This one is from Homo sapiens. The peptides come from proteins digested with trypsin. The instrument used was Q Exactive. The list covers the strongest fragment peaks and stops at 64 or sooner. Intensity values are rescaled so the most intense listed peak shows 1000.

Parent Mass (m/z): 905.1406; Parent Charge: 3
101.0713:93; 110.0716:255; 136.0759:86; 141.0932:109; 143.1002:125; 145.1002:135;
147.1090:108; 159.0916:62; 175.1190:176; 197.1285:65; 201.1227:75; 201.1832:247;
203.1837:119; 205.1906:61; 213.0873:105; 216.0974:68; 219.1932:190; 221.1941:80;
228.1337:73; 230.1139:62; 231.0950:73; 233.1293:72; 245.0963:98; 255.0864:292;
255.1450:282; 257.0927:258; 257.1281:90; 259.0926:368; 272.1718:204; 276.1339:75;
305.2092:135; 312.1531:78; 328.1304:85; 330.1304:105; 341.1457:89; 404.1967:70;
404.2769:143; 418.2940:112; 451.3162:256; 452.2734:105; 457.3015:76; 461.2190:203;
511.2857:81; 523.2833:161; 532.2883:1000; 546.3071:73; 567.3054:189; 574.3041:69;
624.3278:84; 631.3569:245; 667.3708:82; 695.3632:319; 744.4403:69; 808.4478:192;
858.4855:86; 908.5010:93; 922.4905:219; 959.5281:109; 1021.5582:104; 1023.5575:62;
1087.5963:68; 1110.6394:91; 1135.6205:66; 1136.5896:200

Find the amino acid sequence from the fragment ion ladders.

Given a precursor m/z of 905.1406 and a charge of 3+, the neutral mass equals 2712.400 Da.

Beginning at water plus a proton (19.018), read the y ions from the C-terminus:
y1 175.1190: +156.1012 = R
y2 272.1718: +97.0528 = P
y4 532.2883: +260.1165 = possibly L/I + M(+15.99), or P + Y (order not shown)
y5 631.3569: +99.0686 = V
y6 744.4403: +113.0834 = L/I
y7 858.4855: +114.0452 = N
y8 959.5281: +101.0426 = T
y9 1087.5963: +128.0682 = Q
From the final y ion to the full peptide (MH+): 1625.81 = unidentified residues

Stepping through the b ions from the N-terminus, beginning from a proton (1.007):
b1 452.2734: +451.2661 = F with the terminal +304.21
b2 567.3054: +115.0320 = D
b3 624.3278: +57.0224 = G
b4 695.3632: +71.0354 = A
b5 808.4478: +113.0846 = L/I
b6 922.4905: +114.0427 = N
b7 1021.5582: +99.0677 = V
b8 1136.5896: +115.0314 = D

The complement of y 1087.5963 lies 490.23 from b 1136.5896: unidentified residues

The steps fix (+304.21)-FDGALNVD[gap 490.23]QTNLV[gap 260.1165]PR, where a mass stands for residues that they leave open. Mass does not tell L from I, so L stands for either.

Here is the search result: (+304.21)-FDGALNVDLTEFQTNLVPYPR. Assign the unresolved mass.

490.23 Da is LTEF, whose residues add up to 490.243.
260.1165 Da is PY, whose residues add up to 260.116.
The whole peptide comes to 2712.407 Da, against 2712.400 measured.

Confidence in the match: confident, 99%
Matched peaks: y1 at 175.1190 | y2 at 272.1718 | y4 at 532.2883 | y5 at 631.3569 | y6 at 744.4403 | y7 at 858.4855 | y8 at 959.5281 | y9 at 1087.5963 | b1 at 452.2734 | b2 at 567.3054 | b3 at 624.3278 | b4 at 695.3632 | b5 at 808.4478 | b6 at 922.4905 | b7 at 1021.5582 | b8 at 1136.5896 | y2-NH3 at 255.1450 | a4 at 667.3708 | int(VP) at 197.1285 | int(TE-H2O) at 213.0873 | int(TN) at 216.0974 | int(LN) at 228.1337 | int(QT) at 230.1139 | int(TE) at 231.0950 | int(FQ) at 276.1339 | imm Q at 101.0713 | imm Y at 136.0759